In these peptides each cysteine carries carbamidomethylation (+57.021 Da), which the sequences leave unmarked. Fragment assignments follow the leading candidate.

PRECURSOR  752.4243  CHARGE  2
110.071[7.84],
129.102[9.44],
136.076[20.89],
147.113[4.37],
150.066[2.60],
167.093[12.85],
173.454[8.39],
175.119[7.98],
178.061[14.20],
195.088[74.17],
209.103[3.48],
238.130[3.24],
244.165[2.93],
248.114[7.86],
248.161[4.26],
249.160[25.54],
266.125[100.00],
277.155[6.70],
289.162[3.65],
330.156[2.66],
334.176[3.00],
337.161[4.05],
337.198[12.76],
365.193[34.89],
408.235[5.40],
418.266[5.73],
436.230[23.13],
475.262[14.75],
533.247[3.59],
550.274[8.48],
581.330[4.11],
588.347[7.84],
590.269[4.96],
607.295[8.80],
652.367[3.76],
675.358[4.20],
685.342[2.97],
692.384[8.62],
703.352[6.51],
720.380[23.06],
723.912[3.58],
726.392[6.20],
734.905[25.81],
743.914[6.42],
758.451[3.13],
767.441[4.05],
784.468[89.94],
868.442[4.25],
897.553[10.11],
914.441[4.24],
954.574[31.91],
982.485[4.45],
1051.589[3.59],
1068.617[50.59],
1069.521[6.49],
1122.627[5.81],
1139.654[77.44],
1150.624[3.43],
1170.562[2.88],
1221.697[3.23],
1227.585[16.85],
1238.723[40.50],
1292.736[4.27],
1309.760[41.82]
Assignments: y1 +R at 175.119 | y2 +N at 289.162 | y4 +SV at 475.262 | y5 +I at 588.347 | y7 +PV at 784.468 | y8 +L at 897.553 | y9 +G at 954.574 | y10 +N at 1068.617 | y11 +A at 1139.654 | y12 +V at 1238.723 | y13 +A at 1309.760 | y14(2+) +H at 723.912 | b2 +GH at 195.088 | b3 +A at 266.125 | b4 +V at 365.193 | b5 +A at 436.230 | b6 +N at 550.274 | b7 +G at 607.295 | b8 +L at 720.380 | y7-NH3 at 767.441 | y10-NH3 at 1051.589 | y11-NH3 at 1122.627 | y12-NH3 at 1221.697 | y13-NH3 at 1292.736 | b3-H2O at 248.114 | b6-NH3 at 533.247 | b7-NH3 at 590.269 | b8-NH3 at 703.352 | a2 at 167.093 | a3 at 238.130 | a4 at 337.198 | a5 at 408.235 | a8 at 692.384 | precursor-NH3(2+) at 743.914 | internal HA at 209.103 | imm. H at 110.071
Plausible peptides: {"GHAVANGLPVISVNR": "almost certain"}
Modified residues: none
Elemental formula: C65H110N22O19
Theoretical neutral mass: 1502.8318 Da
Matched intensity: 78%
Bond coverage: 12 of 14
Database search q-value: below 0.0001
Species: Sulfurospirillum multivorans
Residues whose order the peaks leave open: P9-V10, S12-V13
Another precursor seems to contribute: YLGTSNDTAYGLTK, charge 2, m/z 752.37; its peaks: y1 at 147.113 | y2 at 248.161 | b2 at 277.155 | b3 at 334.176 | y4 at 418.266 | y5 at 581.330 | y6 at 652.367 | y8 at 868.442 | y9 at 982.485 | y10 at 1069.521 | y11 at 1170.562 | y12 at 1227.585

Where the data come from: Species in the dataset: Sulfurospirillum multivorans and Sulfurospirillum cavolei NBRC 109482. Conditions of this sample: material: cells; extract: crude extract, short SDS gel cleanup. Proteins were cut into peptides with trypsin. Setup: Orbitrap Fusion, HCD.